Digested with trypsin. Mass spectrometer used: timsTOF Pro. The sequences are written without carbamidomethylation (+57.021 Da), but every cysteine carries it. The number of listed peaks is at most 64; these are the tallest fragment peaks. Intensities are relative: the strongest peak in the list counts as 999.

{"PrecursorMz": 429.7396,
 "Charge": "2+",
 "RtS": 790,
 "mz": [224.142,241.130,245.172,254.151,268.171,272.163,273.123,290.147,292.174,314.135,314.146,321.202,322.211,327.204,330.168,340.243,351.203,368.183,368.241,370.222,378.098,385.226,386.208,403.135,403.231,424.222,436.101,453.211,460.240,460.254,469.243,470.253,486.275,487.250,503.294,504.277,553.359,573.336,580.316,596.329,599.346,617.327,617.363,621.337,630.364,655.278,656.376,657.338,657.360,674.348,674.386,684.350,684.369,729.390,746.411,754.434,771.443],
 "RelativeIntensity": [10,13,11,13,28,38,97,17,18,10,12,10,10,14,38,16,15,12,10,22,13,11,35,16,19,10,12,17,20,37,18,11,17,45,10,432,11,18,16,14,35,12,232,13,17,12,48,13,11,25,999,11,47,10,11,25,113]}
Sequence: SPGITLDR
Assignment confidence: 99%
Could also be: none found
Elemental formula: C36H63N11O13
Error: +4.6 ppm
Matched intensity: 78%
Measured neutral mass: 857.465 Da
Interpreted peaks: 254.151 -> int(GIT-H2O); 272.163 -> int(GIT); 273.123 -> y2-NH3; 290.147 -> y2; 330.168 -> int(TLD); 385.226 -> y3-H2O; 386.208 -> y3-NH3; 403.231 -> y3; 486.275 -> y4-H2O; 487.250 -> y4-NH3; 504.277 -> y4; 599.346 -> y5-H2O; 617.363 -> y5; 656.376 -> y6-H2O; 657.360 -> y6-NH3; 674.386 -> y6; 684.350 -> b7; 771.443 -> y7